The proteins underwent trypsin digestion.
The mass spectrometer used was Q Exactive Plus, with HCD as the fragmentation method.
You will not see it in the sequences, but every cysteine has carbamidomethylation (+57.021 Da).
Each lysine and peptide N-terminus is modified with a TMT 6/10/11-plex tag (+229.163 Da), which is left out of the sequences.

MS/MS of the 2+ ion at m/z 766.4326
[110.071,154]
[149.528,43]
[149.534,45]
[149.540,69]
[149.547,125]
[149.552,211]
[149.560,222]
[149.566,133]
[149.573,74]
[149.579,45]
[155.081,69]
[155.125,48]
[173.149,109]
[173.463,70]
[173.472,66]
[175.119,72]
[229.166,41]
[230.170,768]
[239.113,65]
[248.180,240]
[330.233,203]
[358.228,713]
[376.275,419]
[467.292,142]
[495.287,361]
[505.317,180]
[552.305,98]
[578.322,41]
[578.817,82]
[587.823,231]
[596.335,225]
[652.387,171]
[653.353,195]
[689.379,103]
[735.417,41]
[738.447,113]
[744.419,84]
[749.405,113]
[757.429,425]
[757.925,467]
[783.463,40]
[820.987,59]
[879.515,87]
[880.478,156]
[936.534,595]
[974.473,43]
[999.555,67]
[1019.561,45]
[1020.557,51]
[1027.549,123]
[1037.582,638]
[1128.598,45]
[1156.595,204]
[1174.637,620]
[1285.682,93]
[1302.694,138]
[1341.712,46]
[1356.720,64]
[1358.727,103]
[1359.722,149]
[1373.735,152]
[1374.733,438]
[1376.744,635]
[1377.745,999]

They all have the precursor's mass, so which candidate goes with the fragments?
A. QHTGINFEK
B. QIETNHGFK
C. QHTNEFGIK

A, QHTGINFEK. Matched b and y ions per candidate: 15 for A, 5 for B and 9 for C.

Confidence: 0.99
Annotation:
- 376.275: y1 +K
- 505.317: y2 +E
- 652.387: y3 +F
- 879.515: y5 +IN
- 936.534: y6 +G
- 1037.582: y7 +T
- 1174.637: y8 +H
- 587.823: y8(2+)
- 358.228: b1 +Q
- 495.287: b2 +H
- 596.335: b3 +T
- 653.353: b4 +G
- 880.478: b6 +IN
- 1027.549: b7 +F
- 1156.595: b8 +E
- 1019.561: y7-H2O
- 1020.557: y7-NH3
- 578.817: y8-H2O(2+)
- 578.322: b3-H2O
- 330.233: a1
- 467.292: a2
- 999.555: a7
- 1128.598: a8
- 757.429: precursor-H2O(2+)
- 757.925: precursor-NH3(2+)
- 239.113: internal-HT
- 110.071: Imm-H
- 230.170: tag ion